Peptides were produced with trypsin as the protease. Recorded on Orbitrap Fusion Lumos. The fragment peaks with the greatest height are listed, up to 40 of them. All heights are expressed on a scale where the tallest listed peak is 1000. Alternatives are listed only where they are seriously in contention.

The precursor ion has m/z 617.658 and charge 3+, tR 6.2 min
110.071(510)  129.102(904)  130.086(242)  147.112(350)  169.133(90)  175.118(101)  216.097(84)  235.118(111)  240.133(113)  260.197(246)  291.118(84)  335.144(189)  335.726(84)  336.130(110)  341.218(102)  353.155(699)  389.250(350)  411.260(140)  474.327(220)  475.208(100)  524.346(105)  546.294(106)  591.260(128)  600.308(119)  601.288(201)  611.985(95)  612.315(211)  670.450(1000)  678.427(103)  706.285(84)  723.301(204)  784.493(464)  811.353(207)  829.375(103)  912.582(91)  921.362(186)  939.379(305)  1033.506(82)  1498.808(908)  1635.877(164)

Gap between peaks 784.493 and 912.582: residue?
That is a gap of 128.089, so it matches lysine (K) (residue mass 128.095).

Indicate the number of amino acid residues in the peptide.
17 residues long.

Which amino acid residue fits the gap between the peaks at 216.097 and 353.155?
Peak-to-peak difference 137.058; matches histidine (H), residue mass 137.059.

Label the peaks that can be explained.
m/z 670.450: y6
m/z 1498.808: y14
m/z 129.102: y1-H2O
m/z 353.155: b3
m/z 110.071: immonium H
m/z 784.493: y7
m/z 147.112: y1
m/z 939.379: b9
m/z 260.197: y2
m/z 130.086: y1-NH3
m/z 474.327: y4
m/z 723.301: b7
m/z 335.144: b3-H2O
m/z 921.362: b9-H2O
m/z 1635.877: y15
m/z 411.260: internal PVTL
m/z 591.260: b11²⁺
m/z 235.118: internal HP
m/z 336.130: b3-NH3
m/z 524.346: internal PVTLL
m/z 611.985: precursor-NH3³⁺
m/z 912.582: y8
m/z 216.097: b2
m/z 706.285: b7-NH3
m/z 335.726: y6²⁺

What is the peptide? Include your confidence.
* TNHPDSASEKNPVTLLK (0.99)

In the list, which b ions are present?
b2, b3, b7, b9 and b11.

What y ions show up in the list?
y1, y2, y4, y6, y7, y8, y14 and y15.

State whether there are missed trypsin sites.
1 left uncut: after K10.